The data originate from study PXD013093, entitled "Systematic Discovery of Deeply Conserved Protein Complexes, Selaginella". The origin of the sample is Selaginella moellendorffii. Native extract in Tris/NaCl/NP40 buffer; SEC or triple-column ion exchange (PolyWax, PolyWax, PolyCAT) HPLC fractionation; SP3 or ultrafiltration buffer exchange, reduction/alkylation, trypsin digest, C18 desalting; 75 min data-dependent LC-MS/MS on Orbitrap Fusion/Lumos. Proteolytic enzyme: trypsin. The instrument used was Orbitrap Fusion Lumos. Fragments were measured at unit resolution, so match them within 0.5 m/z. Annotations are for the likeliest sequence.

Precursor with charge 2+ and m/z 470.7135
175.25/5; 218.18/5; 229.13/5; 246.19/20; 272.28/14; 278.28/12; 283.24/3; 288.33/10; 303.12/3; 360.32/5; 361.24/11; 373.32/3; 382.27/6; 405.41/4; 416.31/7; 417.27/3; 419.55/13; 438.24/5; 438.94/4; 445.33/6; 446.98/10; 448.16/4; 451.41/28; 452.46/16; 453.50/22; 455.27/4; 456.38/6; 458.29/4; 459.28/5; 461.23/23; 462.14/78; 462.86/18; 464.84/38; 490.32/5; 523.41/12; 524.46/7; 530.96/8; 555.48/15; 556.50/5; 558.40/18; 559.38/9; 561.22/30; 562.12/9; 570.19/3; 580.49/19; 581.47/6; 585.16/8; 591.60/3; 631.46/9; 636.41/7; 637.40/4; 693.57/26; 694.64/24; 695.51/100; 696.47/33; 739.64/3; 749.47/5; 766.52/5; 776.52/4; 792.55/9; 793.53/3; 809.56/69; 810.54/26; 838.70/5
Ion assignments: 175.25 = y1, 218.18 = a2, 229.13 = b2-NH3, 246.19 = b2, 288.33 = y2, 361.24 = b3, 405.41 = y6++, 451.41 = y3, 462.14 = precursor-H2O++, 490.32 = b4, 580.49 = y4, 581.47 = y4 M+1, 636.41 = b5-NH3, 637.40 = b5-NH3 M+1, 695.51 = y5, 696.47 = y5 M+1, 749.47 = b6-NH3, 766.52 = b6, 792.55 = y6-NH3, 793.53 = y6-NH3 M+1, 809.56 = y6, 810.54 = y6 M+1
Assignment: MNDEYLR, very strong, 99%
Mods: none | Formula: C39H61N11O14S | Calculated monoisotopic mass: 939.4120 Da | Precursor mass error: +0.5 ppm | Bonds covered: 6 of 6 | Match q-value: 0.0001 | Observed mass: 939.412 Da | Order not fixed by the main ion series: none